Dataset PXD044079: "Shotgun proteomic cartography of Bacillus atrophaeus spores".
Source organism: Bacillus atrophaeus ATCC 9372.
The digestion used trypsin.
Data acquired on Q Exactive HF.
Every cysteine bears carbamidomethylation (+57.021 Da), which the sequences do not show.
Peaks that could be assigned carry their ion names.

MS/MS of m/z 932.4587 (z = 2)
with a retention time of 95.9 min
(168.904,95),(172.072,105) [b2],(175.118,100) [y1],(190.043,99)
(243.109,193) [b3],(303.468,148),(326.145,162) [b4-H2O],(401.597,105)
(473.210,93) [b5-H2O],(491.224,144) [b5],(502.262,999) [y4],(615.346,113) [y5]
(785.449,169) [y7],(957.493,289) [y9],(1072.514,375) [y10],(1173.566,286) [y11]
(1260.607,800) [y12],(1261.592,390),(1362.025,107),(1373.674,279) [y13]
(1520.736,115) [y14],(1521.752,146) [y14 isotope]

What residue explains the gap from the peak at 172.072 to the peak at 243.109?
The gap comes to 71.037. The residue that fits is alanine (A), residue mass 71.037.

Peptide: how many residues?
Its length is 18 residues.

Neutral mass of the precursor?
That works out to 1862.903 Da: (m/z − 1.00728) × 2.

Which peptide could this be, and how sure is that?
NGATFISTN[Deamidated]GDVAIPTER
Chance of being right: 99%